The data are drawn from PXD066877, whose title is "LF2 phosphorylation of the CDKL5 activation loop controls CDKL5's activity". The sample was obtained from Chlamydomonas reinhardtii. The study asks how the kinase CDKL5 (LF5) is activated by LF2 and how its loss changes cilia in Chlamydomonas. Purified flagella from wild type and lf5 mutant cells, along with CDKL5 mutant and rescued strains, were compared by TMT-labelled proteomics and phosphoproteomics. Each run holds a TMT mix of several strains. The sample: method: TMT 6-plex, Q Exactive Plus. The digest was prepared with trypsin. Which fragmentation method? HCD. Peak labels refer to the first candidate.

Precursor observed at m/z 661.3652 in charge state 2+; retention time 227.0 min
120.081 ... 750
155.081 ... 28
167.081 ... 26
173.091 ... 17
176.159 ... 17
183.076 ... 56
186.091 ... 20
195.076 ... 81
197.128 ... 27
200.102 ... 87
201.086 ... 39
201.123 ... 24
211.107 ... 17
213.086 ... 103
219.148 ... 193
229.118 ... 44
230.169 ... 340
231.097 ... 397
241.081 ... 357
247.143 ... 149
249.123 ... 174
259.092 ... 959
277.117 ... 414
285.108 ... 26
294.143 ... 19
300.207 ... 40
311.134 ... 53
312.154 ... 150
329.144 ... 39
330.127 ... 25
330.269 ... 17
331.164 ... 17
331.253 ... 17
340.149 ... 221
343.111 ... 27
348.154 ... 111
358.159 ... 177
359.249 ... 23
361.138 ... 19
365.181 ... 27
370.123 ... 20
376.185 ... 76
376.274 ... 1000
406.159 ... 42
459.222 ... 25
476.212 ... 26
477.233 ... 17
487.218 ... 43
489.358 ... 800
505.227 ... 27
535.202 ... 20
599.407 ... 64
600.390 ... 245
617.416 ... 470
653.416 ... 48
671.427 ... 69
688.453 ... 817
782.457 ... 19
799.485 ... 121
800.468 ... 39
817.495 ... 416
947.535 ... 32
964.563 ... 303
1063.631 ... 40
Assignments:
y1+ +K[TMT6plex]: 376.274
y2+ +L: 489.358
y3+ +Q: 617.416
y4+ +A: 688.453
y5+ +E: 817.495
y6+ +F: 964.563
y7+ +V: 1063.631
b2+ +EE: 259.092
b3+ +V: 358.159
b4+ +F: 505.227
y1-NH3+: 359.249
y3-H2O+: 599.407
y3-NH3+: 600.390
y4-NH3+: 671.427
y5-H2O+: 799.485
y5-NH3+: 800.468
y6-NH3+: 947.535
b2-H2O+: 241.081
b3-H2O+: 340.149
b4-H2O+: 487.218
a2+: 231.097
a4+: 477.233
internal EA-CO: 173.091
internal EA-H2O: 183.076
internal AQ: 200.102
internal EA: 201.086
internal EV-CO: 201.123
internal EV-H2O: 211.107
internal VF-CO: 219.148
internal EV: 229.118
internal VF: 247.143
internal FE-CO: 249.123
internal FE: 277.117
internal EAQ-H2O: 311.134
internal EAQ: 329.144
internal FEA: 348.154
internal EVF: 376.185
internal FEAQ: 476.212
imm(F): 120.081
intact tag: 230.169
What it could be:
- EEVFEAQLK[TMT6plex] [secure]
PTMs: a TMT 6/10/11-plex tag on K9 | Chemical formula: C57[13C]4H97N12[15N]O19 | Mass error: +2.3 ppm | Explained intensity: 92% | Cleavages seen: 7 of 8 | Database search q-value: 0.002 | Neutral mass: 1320.716 Da